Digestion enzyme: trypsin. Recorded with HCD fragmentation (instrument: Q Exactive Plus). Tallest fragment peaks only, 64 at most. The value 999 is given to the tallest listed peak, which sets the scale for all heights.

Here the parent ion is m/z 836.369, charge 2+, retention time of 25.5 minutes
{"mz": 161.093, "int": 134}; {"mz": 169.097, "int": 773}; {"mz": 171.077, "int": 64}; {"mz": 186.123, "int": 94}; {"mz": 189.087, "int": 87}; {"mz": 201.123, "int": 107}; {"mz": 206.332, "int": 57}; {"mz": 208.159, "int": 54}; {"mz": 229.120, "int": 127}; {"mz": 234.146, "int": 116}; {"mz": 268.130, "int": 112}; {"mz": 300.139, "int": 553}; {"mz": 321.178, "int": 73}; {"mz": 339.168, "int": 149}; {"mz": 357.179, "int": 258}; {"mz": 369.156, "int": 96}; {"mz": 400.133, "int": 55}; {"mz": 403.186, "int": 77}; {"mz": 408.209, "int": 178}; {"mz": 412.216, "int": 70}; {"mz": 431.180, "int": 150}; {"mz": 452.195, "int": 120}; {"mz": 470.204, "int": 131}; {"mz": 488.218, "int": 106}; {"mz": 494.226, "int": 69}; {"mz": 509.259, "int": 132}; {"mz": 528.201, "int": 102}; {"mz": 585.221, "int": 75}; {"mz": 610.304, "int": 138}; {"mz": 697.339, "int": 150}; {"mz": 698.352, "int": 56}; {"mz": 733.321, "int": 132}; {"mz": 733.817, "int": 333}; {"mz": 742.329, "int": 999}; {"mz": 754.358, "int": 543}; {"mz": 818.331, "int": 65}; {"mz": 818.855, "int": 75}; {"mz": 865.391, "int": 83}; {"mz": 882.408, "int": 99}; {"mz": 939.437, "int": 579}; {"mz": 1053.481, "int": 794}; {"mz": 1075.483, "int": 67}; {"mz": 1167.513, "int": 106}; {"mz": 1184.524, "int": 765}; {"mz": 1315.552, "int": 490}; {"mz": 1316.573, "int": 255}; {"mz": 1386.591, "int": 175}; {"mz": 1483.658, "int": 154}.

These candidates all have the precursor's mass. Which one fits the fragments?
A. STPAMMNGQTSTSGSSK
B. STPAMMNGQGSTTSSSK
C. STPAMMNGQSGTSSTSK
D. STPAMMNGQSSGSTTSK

STPAMMNGQGSTTSSSK, labeled B.

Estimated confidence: 99%
Ions assigned: y15++ (742.33), y11 (1053.48), PA internal (169.10), y12 (1184.52), y10 (939.44), PAM internal (300.14), y8 (754.36), y13 (1315.55), y15-NH3++ (733.82), b4 (357.18), y4 (408.21), y14 (1386.59), y15 (1483.66), PAMM internal (431.18), y7 (697.34), b4-H2O (339.17), y6 (610.30), a2 (161.09), y15-H2O++ (733.32), y5 (509.26), b5-H2O (470.20), y2 (234.15), b3-H2O (268.13), b5 (488.22), y9 (882.41), b2 (189.09), y9-NH3 (865.39), y3 (321.18), b2-H2O (171.08)